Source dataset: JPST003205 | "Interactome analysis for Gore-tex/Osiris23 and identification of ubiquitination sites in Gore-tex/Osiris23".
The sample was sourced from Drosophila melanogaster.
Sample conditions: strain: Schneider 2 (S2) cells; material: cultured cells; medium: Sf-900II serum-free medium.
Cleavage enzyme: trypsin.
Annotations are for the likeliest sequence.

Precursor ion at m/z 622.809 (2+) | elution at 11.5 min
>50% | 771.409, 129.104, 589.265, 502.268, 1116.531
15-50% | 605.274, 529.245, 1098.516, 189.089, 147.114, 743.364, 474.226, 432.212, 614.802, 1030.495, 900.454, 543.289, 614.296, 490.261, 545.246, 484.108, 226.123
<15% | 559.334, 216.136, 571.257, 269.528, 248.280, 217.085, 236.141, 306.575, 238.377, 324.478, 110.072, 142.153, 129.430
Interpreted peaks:
129.104,y1-18
147.114,y1
189.089,int SE-28
216.136,b2
217.085,int SE
474.226,b4
502.268,y5
743.364,b7
771.409,y8
900.454,y9
1098.516,b11
1116.531,y11
Suggested sequence: KSEEPTAPSGNK - 99%
Theoretical neutral mass: 1243.6044 Da | Cleavages seen: 6 of 11 | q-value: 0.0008 | Protein: Heterochromatin protein 1 (Su(var)205, P05205) | Order not fixed by the main ion series: P5-A7, P8-N11